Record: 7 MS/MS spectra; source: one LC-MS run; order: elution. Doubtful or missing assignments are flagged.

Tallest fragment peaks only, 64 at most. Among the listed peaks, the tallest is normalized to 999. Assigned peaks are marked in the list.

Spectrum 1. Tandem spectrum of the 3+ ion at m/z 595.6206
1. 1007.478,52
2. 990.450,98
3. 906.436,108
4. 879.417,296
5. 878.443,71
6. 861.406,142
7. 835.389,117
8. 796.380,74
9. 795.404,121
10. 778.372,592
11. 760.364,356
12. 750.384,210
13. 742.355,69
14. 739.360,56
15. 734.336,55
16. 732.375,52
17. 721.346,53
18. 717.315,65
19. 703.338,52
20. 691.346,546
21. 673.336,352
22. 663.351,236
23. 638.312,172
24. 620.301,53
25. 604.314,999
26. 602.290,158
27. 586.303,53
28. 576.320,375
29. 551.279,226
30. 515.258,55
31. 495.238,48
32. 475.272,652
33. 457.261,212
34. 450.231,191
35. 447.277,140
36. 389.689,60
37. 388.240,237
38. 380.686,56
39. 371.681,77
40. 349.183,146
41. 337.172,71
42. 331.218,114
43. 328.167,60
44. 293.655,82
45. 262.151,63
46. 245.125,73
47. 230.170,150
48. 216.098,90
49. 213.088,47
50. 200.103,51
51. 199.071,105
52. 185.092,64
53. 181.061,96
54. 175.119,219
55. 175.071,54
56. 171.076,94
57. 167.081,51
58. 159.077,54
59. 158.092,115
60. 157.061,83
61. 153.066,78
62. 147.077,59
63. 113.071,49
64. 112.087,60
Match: none found
Observed mass: 1783.840 Da

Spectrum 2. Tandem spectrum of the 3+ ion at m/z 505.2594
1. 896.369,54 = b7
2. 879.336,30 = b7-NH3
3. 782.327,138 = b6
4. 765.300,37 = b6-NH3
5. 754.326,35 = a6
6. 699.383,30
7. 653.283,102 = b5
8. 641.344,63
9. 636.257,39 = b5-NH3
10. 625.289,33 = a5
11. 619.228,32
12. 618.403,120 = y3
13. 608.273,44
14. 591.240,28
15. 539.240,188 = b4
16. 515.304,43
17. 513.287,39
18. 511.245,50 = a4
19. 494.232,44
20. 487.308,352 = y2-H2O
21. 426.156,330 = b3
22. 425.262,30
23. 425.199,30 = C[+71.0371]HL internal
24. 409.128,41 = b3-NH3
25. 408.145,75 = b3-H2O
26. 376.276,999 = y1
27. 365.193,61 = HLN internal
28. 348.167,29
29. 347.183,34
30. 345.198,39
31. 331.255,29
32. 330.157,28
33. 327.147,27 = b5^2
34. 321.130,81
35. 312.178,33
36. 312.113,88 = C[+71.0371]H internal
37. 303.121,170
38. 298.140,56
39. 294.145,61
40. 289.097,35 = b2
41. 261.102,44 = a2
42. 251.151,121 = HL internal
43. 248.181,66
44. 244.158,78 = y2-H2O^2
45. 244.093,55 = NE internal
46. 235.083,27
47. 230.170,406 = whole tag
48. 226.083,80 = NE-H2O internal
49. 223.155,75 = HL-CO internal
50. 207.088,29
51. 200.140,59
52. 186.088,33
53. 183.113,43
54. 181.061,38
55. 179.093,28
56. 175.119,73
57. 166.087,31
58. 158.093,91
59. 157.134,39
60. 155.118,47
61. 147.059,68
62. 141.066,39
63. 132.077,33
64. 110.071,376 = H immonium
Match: NC[+71.0371]HLNENIEK[+229.1629] - fairly confident
Observed mass: 1512.756 Da

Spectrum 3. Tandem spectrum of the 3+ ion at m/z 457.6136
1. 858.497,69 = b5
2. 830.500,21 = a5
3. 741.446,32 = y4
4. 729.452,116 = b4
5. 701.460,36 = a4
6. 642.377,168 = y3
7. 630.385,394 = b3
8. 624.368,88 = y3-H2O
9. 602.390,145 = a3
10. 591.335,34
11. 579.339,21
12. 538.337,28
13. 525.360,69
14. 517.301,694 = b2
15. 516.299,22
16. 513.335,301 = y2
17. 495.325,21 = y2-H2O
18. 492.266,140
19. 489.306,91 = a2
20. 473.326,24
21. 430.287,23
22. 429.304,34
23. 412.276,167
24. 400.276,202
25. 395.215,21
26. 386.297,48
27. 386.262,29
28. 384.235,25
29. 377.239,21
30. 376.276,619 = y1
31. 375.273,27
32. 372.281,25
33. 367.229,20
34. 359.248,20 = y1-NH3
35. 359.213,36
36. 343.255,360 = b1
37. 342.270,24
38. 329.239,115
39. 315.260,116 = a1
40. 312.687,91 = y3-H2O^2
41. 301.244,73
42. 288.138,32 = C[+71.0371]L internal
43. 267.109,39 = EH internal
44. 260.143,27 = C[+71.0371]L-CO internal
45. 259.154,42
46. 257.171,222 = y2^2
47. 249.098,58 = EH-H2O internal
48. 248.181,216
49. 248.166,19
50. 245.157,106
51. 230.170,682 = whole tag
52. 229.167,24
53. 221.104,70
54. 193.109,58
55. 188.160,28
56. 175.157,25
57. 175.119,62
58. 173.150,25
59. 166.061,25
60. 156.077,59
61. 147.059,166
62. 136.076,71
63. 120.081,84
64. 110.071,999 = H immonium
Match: [+229.1629]-IC[+71.0371]LVEHK[+229.1629] - fairly confident
Source protein: E3 ubiquitin/ISG15 ligase TRIM25 (TRIM25, Q14258)
Observed mass: 1369.819 Da

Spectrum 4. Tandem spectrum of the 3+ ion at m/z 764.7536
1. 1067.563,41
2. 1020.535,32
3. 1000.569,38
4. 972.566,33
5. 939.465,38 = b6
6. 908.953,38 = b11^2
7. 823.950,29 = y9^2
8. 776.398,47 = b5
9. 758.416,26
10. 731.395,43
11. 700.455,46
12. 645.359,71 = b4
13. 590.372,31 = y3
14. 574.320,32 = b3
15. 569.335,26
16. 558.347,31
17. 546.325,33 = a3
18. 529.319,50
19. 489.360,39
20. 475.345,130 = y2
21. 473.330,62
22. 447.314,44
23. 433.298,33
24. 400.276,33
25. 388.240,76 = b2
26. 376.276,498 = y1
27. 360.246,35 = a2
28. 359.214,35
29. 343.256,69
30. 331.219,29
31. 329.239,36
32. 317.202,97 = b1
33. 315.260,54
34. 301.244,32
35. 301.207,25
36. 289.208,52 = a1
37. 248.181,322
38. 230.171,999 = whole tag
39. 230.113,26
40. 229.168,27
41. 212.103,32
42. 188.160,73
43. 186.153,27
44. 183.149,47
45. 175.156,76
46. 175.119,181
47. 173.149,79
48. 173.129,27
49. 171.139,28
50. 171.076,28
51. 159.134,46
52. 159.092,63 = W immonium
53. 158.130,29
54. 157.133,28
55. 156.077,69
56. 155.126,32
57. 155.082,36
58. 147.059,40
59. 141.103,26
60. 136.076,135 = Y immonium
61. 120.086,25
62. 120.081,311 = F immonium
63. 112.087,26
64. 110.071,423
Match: [+229.1629]-SAWAMYFEK[+229.1629]EDVK[+229.1629] as its M+1 isotope - confident
Elemental formula: C98[13C]12H166N19[15N]3O28S
Calculated mass: 2290.2276 Da
Backbone bonds with an ion: 9 of 12
Source protein: Large subunit GTPase 1 homolog (LSG1, Q9H089)
Observed mass: 2291.239 Da (M+1 peak)
Order not shown by the fragments: F7-E10

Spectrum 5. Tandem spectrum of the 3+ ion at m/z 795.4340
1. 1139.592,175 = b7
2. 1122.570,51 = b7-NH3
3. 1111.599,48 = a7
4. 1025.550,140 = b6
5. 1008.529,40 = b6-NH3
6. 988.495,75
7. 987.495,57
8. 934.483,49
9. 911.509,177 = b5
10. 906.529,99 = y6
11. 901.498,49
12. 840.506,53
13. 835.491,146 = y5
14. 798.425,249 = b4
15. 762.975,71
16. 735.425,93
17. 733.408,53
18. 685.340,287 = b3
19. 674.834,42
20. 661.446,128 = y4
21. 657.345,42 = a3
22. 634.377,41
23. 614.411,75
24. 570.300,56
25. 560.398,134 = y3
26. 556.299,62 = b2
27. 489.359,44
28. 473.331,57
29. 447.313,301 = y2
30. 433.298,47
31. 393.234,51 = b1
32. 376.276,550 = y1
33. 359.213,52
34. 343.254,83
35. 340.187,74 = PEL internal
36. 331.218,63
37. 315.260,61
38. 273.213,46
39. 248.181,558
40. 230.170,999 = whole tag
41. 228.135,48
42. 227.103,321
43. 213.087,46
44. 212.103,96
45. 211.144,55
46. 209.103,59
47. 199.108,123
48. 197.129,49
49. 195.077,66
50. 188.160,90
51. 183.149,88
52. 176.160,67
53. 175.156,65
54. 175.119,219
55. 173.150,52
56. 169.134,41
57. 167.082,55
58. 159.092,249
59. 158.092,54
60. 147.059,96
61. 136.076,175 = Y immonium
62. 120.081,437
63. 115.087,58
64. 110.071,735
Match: [+229.1629]-YYEILNNPELAC[+71.0371]TLAK[+229.1629] - fairly confident
Source protein: 14-3-3 protein theta (YWHAQ, P27348)
Observed mass: 2383.280 Da

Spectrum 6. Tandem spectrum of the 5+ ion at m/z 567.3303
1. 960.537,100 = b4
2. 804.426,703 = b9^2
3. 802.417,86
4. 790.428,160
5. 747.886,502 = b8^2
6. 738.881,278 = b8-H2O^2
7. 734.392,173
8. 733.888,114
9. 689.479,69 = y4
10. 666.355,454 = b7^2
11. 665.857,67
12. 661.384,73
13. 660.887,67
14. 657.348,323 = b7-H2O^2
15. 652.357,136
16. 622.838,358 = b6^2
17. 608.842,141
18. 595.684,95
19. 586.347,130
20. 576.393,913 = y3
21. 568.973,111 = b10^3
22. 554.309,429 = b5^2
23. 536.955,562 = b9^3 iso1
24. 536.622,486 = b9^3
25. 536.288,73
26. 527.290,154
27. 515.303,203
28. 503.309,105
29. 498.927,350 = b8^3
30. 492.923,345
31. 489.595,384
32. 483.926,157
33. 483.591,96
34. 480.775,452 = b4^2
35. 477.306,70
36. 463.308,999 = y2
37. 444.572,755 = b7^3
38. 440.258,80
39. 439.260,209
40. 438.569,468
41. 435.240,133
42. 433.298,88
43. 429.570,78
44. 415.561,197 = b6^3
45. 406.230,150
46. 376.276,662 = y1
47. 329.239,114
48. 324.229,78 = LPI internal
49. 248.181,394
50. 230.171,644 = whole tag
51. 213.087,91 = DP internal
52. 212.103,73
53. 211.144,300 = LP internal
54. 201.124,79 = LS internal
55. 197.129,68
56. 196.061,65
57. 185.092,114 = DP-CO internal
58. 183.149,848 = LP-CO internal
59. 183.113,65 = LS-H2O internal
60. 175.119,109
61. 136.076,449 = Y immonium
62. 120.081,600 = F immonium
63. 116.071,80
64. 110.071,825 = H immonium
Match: [+229.1629]-EK[+229.1629]EDFHSYLPIIDPILSK[+229.1629] as its M+1 isotope - confident
Elemental formula: C124[13C]12H214N25[15N]3O36
Calculated mass: 2830.6089 Da
Backbone bonds with an ion: 11 of 17
Source protein: Abnormal spindle-like microcephaly-associated protein (ASPM, Q8IZT6)
Observed mass: 2831.615 Da (M+1 peak)
Order not shown by the fragments: E1-D4, I11-P14

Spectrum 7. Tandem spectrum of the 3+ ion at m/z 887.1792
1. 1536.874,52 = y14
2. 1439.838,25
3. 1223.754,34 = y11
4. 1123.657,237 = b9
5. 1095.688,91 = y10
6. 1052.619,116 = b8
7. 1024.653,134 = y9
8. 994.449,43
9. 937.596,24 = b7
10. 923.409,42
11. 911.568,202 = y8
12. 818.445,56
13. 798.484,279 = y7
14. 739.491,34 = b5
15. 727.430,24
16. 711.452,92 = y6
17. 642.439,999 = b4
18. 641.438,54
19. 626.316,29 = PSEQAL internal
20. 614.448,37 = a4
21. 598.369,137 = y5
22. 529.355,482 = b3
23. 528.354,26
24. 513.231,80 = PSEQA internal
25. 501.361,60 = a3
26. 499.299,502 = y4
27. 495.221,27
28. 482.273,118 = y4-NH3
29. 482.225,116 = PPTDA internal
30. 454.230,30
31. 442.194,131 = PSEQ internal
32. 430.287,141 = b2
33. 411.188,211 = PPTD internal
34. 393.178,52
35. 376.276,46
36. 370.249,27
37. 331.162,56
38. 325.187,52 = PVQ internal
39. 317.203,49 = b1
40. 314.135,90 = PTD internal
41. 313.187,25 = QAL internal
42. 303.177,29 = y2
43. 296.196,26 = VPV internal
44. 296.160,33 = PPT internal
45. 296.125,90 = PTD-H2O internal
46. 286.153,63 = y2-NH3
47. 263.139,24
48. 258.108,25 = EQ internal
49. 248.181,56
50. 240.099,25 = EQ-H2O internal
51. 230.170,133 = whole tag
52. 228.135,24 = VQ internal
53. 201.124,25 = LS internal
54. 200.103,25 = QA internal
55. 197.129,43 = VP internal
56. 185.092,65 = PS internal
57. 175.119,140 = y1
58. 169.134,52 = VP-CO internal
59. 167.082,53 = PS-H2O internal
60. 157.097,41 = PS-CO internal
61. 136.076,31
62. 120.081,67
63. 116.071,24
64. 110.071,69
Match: [+229.1629]-SLVLPPTDAPSEQALLSLVPVQR - confident
Elemental formula: C117[13C]4H204N29[15N]O36
Calculated mass: 2658.5159 Da
Error: -0.1 ppm
Backbone bonds with an ion: 18 of 22
Source protein: Band 3 anion transport protein (SLC4A1, P02730)
Observed mass: 2658.516 Da
Order not shown by the fragments: P6-T7, P10-E12, P20-V21

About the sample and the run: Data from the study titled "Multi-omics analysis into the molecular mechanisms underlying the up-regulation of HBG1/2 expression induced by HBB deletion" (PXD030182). Origin (species): Homo sapiens. FASP trypsin digestion, 6-plex TMT labelling, HPLC peptide fractionation, TiO2 phosphopeptide enrichment; nano-LC (EASY-nLC 1000) C18 gradient with formic acid/acetonitrile, Orbitrap Exploris 480, DDA top-15 HCD. Recorded for this sample: strain: HUDEP2; material: cells; mixed conditions: wild type and HBB knockout. Peptides were generated by digestion with trypsin. Dissociation method: HCD.